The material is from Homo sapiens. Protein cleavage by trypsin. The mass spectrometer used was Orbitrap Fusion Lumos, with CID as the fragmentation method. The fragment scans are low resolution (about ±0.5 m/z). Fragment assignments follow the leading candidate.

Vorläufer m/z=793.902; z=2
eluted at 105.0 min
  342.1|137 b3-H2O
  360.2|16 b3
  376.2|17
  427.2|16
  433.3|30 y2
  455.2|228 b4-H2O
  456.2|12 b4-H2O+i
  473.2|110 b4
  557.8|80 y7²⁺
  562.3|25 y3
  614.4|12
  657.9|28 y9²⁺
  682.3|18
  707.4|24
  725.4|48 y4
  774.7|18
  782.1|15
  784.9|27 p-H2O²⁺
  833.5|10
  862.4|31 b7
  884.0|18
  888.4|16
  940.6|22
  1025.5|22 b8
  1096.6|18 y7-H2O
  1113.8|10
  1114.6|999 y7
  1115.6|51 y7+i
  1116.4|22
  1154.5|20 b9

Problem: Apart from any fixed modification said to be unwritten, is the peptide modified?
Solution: Yes, this peptide has acetylation on the N-terminus and a TMT 6/10/11-plex tag on K11.

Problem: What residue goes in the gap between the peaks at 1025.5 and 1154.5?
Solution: Gap of 129.0 observed, consistent with residue mass 129.0 for glutamate (E).

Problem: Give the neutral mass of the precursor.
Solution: A neutral mass of 1585.789 Da follows from (m/z − 1.00728) × 2.

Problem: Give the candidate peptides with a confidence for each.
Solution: {"(+42.01)-MVSIPEYYEGK(+229.16)": 0.99}